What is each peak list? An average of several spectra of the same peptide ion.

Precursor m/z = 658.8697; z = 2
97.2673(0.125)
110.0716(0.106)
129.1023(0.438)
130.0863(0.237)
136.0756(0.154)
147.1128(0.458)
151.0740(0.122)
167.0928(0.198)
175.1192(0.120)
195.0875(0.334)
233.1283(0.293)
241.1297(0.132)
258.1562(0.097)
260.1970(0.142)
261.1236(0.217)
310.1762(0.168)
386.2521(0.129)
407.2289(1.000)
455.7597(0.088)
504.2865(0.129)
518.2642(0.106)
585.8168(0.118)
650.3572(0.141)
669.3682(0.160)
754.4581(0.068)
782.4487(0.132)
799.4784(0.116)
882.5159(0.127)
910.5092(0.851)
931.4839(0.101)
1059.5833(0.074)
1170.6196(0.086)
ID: TRKPGEIQPYK - 0.99
PTMs: none
Elemental formula: C59H97N17O17
Intensity explained: 81%
Order not shown by the fragments: T1-R2, P4-E6
Explained peaks: 129.1023 = y1-H2O+, 130.0863 = y1-NH3+, 136.0756 = imm(Y), 147.1128 = y1+, 233.1283 = int PY-CO, 241.1297 = b2-NH3+, 258.1562 = b2+, 261.1236 = int PY, 310.1762 = y2+, 386.2521 = b3+, 407.2289 = y3+, 455.7597 = b8++, 504.2865 = b9++, 518.2642 = y4-NH3+, 585.8168 = b10++, 650.3572 = precursor-NH3++, 669.3682 = b6+, 754.4581 = a7+, 782.4487 = b7+, 882.5159 = a8+, 910.5092 = b8+, 931.4839 = y8+, 1059.5833 = y9+, 1170.6196 = b10+

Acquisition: Taxonomy: Escherichia coli. Fragmentation method: HCD.